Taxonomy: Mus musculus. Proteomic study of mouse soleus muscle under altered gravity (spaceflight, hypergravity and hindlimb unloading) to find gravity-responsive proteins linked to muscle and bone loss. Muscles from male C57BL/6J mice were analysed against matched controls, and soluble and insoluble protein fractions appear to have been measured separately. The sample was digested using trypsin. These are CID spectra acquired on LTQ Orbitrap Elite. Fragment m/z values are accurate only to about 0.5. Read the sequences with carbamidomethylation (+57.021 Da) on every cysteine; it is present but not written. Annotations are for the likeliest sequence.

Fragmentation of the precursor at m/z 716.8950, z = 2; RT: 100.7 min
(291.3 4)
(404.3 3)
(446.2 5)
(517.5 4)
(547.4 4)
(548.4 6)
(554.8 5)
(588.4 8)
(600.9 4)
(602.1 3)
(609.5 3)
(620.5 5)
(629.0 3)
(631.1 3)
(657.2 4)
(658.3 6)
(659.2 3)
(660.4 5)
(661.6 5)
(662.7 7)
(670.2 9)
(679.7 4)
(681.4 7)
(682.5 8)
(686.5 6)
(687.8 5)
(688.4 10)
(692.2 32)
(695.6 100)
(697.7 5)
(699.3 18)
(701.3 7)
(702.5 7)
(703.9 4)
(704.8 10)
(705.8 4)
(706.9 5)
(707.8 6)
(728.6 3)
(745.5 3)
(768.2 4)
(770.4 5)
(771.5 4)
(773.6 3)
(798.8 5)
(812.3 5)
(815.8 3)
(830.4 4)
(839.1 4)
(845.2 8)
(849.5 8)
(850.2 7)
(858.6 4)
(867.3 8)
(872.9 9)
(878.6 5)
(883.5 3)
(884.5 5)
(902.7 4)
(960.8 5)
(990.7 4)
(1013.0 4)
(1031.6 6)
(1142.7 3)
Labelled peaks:
y3 291.3
y4 404.3
y5 517.5
y6 588.4
y7 745.5
y8 858.6
b7 688.4
b11 1142.7
b7-18 670.2
Peptide: VSADAMLR(+0.98)ALLGSK [about even, 40%]; something else [about even, 60%]
Observed mass: 1431.775 Da